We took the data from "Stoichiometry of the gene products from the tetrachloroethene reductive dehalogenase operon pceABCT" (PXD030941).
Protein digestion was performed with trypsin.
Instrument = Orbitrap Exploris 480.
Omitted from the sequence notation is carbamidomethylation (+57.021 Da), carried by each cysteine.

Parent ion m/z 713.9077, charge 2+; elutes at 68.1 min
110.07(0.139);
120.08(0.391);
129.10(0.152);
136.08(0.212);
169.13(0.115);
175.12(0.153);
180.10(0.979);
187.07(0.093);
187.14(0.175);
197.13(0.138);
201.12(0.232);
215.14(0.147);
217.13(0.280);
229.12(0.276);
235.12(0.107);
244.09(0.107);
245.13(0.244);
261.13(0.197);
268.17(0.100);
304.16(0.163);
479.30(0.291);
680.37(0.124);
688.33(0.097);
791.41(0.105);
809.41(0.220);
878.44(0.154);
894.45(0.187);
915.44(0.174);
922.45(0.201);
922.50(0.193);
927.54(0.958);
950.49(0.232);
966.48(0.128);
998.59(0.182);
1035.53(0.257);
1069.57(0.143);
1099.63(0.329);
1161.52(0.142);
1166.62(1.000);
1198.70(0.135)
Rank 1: VEVTAPLQGMILR
Assignment confidence: 90%
Precursor error: -0.4 ppm
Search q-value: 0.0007
Peak assignments:
927.54,y(8)
1099.63,y(10)
229.12,b(2)
201.12,a(2)
998.59,y(9)
175.12,y(1)
1198.70,y(11)